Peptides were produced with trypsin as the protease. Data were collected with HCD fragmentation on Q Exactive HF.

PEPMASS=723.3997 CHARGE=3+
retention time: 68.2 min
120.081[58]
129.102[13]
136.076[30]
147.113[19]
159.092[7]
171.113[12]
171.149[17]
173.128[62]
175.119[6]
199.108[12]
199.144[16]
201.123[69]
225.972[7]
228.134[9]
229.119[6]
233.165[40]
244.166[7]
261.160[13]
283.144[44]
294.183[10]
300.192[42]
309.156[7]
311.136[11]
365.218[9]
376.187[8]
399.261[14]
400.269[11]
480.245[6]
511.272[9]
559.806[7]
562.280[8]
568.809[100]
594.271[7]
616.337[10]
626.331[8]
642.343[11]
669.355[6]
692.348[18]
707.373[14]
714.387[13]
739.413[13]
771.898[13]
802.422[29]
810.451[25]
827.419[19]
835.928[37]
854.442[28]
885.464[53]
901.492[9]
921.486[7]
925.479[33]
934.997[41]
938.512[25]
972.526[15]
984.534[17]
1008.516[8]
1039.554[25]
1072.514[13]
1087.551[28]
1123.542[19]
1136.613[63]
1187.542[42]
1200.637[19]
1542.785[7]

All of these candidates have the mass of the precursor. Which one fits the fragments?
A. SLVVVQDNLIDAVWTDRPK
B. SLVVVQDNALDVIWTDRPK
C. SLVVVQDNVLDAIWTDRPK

Option A. b and y ions matched in the spectrum: 19 for A, 15 for B and 15 for C.

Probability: 99%
Assigned peaks: 147.113 is y(1) | 244.166 is y(2) | 400.269 is y(3) | 616.337 is y(5) | 802.422 is y(6) | 901.492 is y(7) | 972.526 is y(8) | 1087.551 is y(9) | 1200.637 is y(10) | 714.387 is y(12) 2+ | 1542.785 is y(13) | 771.898 is y(13) 2+ | 835.928 is y(14) 2+ | 885.464 is y(15) 2+ | 934.997 is y(16) 2+ | 984.534 is y(17) 2+ | 201.123 is b(2) | 300.192 is b(3) | 399.261 is b(4) | 129.102 is y(1)-H2O | 827.419 is y(14)-NH3 2+ | 173.128 is a(2) | 159.092 is immonium W